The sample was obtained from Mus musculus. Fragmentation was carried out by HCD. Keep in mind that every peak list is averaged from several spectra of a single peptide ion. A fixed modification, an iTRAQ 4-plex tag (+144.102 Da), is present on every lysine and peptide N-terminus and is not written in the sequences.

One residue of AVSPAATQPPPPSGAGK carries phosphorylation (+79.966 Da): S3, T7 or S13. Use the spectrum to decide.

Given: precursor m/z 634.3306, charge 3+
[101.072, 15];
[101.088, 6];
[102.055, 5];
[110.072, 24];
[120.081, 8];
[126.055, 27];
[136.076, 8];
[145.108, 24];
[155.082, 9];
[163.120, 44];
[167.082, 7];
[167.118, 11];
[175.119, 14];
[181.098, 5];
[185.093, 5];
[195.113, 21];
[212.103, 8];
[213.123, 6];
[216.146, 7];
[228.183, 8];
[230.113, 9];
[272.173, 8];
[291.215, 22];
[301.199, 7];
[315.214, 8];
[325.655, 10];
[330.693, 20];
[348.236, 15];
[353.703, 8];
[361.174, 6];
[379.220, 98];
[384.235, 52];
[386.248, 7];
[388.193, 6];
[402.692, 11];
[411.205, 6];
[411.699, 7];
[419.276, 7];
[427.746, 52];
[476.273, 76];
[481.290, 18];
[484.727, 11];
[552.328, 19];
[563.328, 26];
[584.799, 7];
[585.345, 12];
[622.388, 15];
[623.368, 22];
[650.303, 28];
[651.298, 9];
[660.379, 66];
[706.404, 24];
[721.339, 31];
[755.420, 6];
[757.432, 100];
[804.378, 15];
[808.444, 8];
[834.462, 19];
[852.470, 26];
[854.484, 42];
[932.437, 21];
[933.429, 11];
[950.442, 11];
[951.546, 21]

The site turns out to be S3: AVS[Phospho]PAATQPPPPSGAGK. A modification at S3 accounts for b5+ at 650.303 and b6+ at 721.339, whereas one at T7 does not. Ion(s) y7++ at 379.220, y9++ at 476.273 and y7+ at 757.432: match for S3, no match for S13.

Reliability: 99%
Peaks accounted for:
- 101.072: imm Q
- 145.108: tag ion
- 167.082: internal PS-H2O
- 167.118: internal PP-CO
- 185.093: internal PS
- 195.113: internal PP
- 212.103: internal TQ-H2O
- 216.146: b1+
- 230.113: internal TQ
- 291.215: y1+
- 315.214: b2+
- 330.693: y6++
- 348.236: y2+
- 379.220: y7++
- 384.235: b3-H3PO4+
- 419.276: y3+
- 427.746: y8++
- 476.273: y9++
- 481.290: b4-H3PO4+
- 552.328: b5-H3PO4+
- 563.328: y5+
- 623.368: b6-H3PO4+
- 650.303: b5+
- 651.298: b5+ isotope
- 660.379: y6+
- 721.339: b6+
- 757.432: y7+
- 804.378: b7-H2O+
- 852.470: b8-H3PO4+
- 854.484: y8+
- 932.437: b8-H2O+
- 933.429: b8-H2O+ isotope
- 950.442: b8+
- 951.546: y9+